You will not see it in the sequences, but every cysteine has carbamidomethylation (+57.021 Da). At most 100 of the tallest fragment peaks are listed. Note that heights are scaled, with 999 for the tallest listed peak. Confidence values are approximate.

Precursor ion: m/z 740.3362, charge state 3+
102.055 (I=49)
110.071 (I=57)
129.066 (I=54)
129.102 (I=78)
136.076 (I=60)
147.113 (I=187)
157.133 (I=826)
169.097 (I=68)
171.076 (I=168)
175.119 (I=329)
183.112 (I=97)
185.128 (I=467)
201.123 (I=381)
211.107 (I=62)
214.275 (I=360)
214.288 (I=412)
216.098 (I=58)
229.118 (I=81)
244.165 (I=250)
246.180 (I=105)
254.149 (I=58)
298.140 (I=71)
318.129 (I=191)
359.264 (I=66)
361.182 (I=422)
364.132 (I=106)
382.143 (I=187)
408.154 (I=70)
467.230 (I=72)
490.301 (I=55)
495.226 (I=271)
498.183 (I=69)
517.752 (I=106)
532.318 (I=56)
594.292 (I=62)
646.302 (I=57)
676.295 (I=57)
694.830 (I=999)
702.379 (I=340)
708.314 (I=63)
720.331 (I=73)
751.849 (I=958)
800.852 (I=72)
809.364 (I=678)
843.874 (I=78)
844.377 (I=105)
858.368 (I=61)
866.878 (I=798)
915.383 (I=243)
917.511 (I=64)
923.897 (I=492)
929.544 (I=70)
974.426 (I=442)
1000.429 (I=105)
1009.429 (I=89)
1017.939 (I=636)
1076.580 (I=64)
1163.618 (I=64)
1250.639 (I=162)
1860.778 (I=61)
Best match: ALSTNN(deam)DNPQEASRPFDADR (98%)
Formula: C90H139N29O37
Calculated monoisotopic mass: 2217.9887 Da
Intensity explained: 67%
Cleavages seen: 12 of 19
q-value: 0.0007
Ion assignments: 102.055 = imm(E), 157.133 = a2, 175.119 = y1, 183.112 = int LS-H2O, 185.128 = b2, 201.123 = int LS, 216.098 = int TN, 244.165 = a3, 254.149 = b3-H2O, 361.182 = y3, 517.752 = y9++, 646.302 = y11++, 694.830 = y12++, 720.331 = y6, 751.849 = y13++, 800.852 = y14-NH3++, 809.364 = y14++, 858.368 = y15-NH3++, 866.878 = y15++, 915.383 = y16-NH3++, 923.897 = y16++, 974.426 = y17++, 1009.429 = y18-NH3++, 1017.939 = y18++

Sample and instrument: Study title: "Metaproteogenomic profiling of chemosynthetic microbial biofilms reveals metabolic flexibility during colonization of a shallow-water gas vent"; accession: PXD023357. Experimental condition: organism: microbial mat metagenome (Epsilon- and Gammaproteobacteria); material: filamentous microbial biofilm; setting: shallow-water marine gas vent, about 3 m depth; extract: total protein, Laemmli buffer and urea, in-gel trypsin digest; method: label-free nanoLC-MS/MS, C18, Q Exactive HF, data-dependent acquisition. Proteins were digested with trypsin.